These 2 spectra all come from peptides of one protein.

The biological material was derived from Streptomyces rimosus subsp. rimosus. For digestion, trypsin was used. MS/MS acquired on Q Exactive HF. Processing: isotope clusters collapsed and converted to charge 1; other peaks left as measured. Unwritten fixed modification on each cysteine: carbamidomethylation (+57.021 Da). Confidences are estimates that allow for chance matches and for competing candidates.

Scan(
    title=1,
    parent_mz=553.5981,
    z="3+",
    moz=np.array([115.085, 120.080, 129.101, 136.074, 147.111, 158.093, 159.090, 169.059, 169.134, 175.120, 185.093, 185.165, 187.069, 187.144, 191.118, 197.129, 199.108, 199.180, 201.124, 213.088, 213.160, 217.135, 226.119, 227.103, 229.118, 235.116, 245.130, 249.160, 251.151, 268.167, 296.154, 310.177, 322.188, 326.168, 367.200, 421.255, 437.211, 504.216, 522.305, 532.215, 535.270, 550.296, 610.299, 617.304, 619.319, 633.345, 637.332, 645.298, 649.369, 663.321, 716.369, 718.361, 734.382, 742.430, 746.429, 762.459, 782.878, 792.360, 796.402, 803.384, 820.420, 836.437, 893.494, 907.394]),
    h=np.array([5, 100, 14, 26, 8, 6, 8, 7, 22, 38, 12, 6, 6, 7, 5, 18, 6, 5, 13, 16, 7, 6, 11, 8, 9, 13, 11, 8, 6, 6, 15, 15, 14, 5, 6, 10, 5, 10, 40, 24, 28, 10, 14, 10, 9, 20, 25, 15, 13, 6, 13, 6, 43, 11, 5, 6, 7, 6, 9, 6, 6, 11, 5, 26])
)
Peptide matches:
1. EGEPHLFDPDTVFR [firm, 99%]
Peaks accounted for:
175.120,y1
322.188,y2
421.255,y3
522.305,y4
637.332,y5
734.382,y6
187.069,b2
663.321,b6
158.093,y1-NH3
619.319,y5-H2O
716.369,y6-H2O
169.059,b2-H2O
532.215,b5-H2O
645.298,b6-H2O
792.360,b7-H2O
907.394,b8-H2O
185.093,internal DP-CO
199.108,internal EP-CO
201.124,internal TV
213.088,internal DP
227.103,internal EP
251.151,internal HL
610.299,internal PHLFD
120.080,imm F

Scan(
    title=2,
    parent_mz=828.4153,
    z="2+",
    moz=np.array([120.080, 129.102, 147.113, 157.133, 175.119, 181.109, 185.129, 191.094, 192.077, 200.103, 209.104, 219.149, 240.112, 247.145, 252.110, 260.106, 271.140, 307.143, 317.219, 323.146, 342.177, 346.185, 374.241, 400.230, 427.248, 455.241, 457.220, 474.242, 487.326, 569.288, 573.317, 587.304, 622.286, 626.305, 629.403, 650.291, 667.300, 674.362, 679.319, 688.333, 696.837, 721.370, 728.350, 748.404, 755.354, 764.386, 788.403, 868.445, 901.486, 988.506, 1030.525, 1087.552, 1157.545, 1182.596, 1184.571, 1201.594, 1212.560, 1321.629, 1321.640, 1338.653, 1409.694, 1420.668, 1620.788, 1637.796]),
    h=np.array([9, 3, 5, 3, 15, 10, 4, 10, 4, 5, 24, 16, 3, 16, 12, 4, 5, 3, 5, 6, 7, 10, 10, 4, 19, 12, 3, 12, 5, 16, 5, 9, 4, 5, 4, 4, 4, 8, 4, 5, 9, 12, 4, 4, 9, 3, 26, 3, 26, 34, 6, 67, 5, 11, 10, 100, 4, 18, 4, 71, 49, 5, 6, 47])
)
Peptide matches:
1. FVAHNGEINTVQGNR [firm, 99%]
Peaks accounted for:
175.119,y1
346.185,y3
474.242,y4
573.317,y5
674.362,y6
788.403,y7
901.486,y8
1030.525,y9
1087.552,y10
1201.594,y11
1338.653,y12
1409.694,y13
247.145,b2
455.241,b4
569.288,b5
626.305,b6
755.354,b7
1182.596,b11
457.220,y4-NH3
1184.571,y11-NH3
1321.629,y12-NH3
696.837,y13-NH3 2+
219.149,a2
427.248,a4
181.109,internal AH-CO
209.104,internal AH
252.110,internal HN
323.146,internal AHN
120.080,imm F

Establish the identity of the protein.
Glutamate synthase (NADPH) large chain (gltB1, A0ABY3ZAX9).